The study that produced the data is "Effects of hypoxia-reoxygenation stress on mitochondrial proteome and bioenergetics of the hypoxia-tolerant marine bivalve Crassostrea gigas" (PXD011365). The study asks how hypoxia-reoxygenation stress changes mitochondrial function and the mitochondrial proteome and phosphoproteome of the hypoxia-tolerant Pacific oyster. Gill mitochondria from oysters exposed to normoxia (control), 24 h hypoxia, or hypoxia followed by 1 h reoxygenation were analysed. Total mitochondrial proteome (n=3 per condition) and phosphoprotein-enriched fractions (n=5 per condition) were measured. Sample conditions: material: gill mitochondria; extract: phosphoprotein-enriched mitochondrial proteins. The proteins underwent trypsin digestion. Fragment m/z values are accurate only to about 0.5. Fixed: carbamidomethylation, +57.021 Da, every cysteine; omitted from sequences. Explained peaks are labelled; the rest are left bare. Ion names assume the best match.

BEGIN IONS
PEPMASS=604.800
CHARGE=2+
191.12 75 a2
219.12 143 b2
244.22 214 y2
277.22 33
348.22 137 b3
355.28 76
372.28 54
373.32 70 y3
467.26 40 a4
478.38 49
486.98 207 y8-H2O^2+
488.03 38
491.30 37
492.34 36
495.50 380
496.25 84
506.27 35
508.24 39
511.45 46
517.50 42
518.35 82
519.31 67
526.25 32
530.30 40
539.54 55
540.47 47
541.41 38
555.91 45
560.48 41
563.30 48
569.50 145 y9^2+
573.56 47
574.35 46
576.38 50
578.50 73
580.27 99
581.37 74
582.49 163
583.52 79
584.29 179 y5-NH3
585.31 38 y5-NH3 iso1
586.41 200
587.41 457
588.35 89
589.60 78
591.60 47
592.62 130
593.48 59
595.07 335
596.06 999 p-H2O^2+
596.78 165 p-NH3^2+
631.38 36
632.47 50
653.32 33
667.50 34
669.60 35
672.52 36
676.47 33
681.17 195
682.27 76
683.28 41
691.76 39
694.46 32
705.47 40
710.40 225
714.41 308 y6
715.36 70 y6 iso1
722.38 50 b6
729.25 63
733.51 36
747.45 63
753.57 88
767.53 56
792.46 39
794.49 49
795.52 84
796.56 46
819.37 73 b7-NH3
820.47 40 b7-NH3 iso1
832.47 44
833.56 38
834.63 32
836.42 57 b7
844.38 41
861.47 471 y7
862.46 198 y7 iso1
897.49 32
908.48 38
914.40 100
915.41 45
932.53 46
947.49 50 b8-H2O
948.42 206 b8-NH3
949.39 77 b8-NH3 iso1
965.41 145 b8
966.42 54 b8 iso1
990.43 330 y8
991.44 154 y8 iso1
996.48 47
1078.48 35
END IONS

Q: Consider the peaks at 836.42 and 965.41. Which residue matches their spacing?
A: Measured gap 128.99 versus residue mass 129.04: a match to glutamate (E).

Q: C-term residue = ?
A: Residue: lysine (K).

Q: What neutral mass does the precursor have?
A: The m/z less the proton mass (1.00728), all multiplied by 2, is 1207.585 Da.

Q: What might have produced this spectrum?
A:
  AFEFINNEPK [99%]

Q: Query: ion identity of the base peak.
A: At m/z 596.06: p-H2O^2+, corresponding to the whole peptide after loss of water.